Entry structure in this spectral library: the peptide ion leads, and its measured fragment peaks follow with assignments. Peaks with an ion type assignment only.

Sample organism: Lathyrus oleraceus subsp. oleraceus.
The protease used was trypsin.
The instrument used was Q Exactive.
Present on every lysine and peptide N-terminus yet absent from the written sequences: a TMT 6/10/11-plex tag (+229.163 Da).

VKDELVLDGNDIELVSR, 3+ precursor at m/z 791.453
112.087 (30) "imm. R-NH3" | 158.092 (49) "y1-NH3" | 175.119 (203) "y1" | 201.123 (30) "int LD-CO" |
229.118 (30) "int LD" | 230.170 (359) "cleaved tag" | 243.134 (72) "int EL" | 245.124 (70) "y2-NH3" |
262.151 (50) "y2" | 287.098 (41) "int DGN" | 301.243 (71) "a1" | 329.238 (64) "b1" |
361.219 (41) "y3" | 402.126 (54) "int DGND" | 474.304 (181) "y4" | 603.345 (81) "y5" |
716.430 (282) "y6" | 801.522 (834) "b3" | 831.458 (43) "y7" | 902.574 (216) "a4" |
930.564 (1000) "b4" | 945.495 (36) "y8" | 985.502 (26) "y9-NH3" | 1002.522 (350) "y9" |
1015.658 (379) "a5" | 1043.649 (643) "b5" | 1114.730 (199) "a6" | 1117.549 (173) "y10" |
1142.719 (396) "b6" | 1227.806 (32) "a7" | 1230.636 (145) "y11" | 1255.802 (96) "b7" |
1329.705 (64) "y12" | 1370.829 (263) "b8" | 1427.850 (38) "b9" | 1541.898 (39) "b10" |
1571.835 (27) "y14" | 1638.904 (48) "b11-H2O" | 1656.922 (314) "b11" | 2372.352 (79) "precursor"
Conf.: 0.99